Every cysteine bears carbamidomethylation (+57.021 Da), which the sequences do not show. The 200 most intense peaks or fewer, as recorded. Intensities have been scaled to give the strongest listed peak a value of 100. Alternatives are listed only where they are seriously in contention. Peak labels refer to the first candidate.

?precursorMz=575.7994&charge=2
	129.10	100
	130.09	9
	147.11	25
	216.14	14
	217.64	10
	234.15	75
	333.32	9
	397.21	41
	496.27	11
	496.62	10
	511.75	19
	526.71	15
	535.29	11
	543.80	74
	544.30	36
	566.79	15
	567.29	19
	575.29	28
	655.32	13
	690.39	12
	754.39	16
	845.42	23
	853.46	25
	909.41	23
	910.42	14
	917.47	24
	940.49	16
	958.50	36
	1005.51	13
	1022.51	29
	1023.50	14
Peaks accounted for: 147.11: y1, 234.15: y2, 397.21: y3, 496.27: y4, 909.41: y7, 1022.51: y8, 511.75: y8 2+, 655.32: b5, 754.39: b6, 129.10: y1-H2O, 130.09: y1-NH3, 216.14: y2-H2O, 845.42: y7-CH4SO, 958.50: y8-CH4SO, 690.39: b6-CH4SO, 853.46: b7-CH4SO, 940.49: b8-CH4SO, 543.80: precursor-CH4SO 2+, 566.79: precursor-H2O 2+, 567.29: precursor-NH3 2+, 544.30: precursor-CH4SO 2+ isotope, 910.42: y7 isotope, 1023.50: y8 isotope
Peptide call: KLEM(+15.99)HVYSK [confident]
Mods: oxidation on M4 | Molecular formula: C51H83N13O15S | Calculated mass: 1149.5852 Da | Mass error: -0.9 ppm | Explained intensity: 85% | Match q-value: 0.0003 | Protein: Cleavage and polyadenylation specificity factor subunit 3 (CPSF3, Q9UKF6) | Position in protein: 604-612 | Protein's organism: Homo sapiens | Observed mass: 1149.584 Da

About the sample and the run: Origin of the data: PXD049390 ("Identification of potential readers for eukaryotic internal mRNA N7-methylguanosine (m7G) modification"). The sample comes from Homo sapiens. Proteolysis: trypsin. Acquired on Orbitrap Fusion Lumos.